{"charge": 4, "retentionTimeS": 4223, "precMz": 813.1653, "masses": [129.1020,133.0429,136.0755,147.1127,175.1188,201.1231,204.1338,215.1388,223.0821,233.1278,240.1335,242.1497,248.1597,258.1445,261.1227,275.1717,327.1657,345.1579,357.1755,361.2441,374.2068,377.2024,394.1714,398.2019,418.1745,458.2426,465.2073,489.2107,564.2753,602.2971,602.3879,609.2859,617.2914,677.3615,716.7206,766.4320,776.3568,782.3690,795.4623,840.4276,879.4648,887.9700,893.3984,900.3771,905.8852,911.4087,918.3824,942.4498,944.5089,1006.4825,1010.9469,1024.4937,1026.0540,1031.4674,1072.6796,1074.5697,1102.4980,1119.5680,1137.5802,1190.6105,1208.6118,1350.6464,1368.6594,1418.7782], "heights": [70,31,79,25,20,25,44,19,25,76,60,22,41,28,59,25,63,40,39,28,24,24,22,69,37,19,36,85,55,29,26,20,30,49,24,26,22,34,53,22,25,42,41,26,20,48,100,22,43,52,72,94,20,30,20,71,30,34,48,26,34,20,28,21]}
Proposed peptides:
* EKWTEEDIAPYIQDLC[Carbamidomethyl]GEKQTIGALLTK [99%]
Elemental formula: C144H229N35O48S
Mass error: +1.4 ppm
Share of listed intensity explained: 39%
Cleavages seen: 14 of 27
Source protein: Sister chromatid cohesion protein DCC1 (DSCC1, Q9BVC3)
Residues: 346-373
Observed mass: 3248.632 Da
Order taken from the database: E1-K2, W3-D7, Q13-D14, C16-E18, K19-I22, G23-L25
Peak assignments:
918.3824 b7
136.0755 imm(Y)
1074.5697 y19^2
129.1020 y1-18
240.1335 b2-18
944.5089 y17^2
887.9700 y16^2
248.1597 y2
357.1755 internal IQD
133.0429 imm(C(cam))
1102.4980 b9
1031.4674 b8
617.2914 internal PYIQD
361.2441 y3
258.1445 b2
602.3879 y6
900.3771 b7-18
766.4320 y14^2
147.1127 y1
879.4648 y16-17^2
716.7206 y19^3
374.2068 internal PYI
242.1497 internal IGA
1418.7782 y13
1072.6796 y10
1026.0540 y18^2

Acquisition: Origin (species): Homo sapiens. Sample conditions: clinical group: histologically normal; time: fetal; material: ovary; extract: basic reversed-phase peptide fractionation; method: basic reversed-phase fractionation, LTQ Orbitrap Elite; fraction: 19. Digest: trypsin. Fragmented by HCD.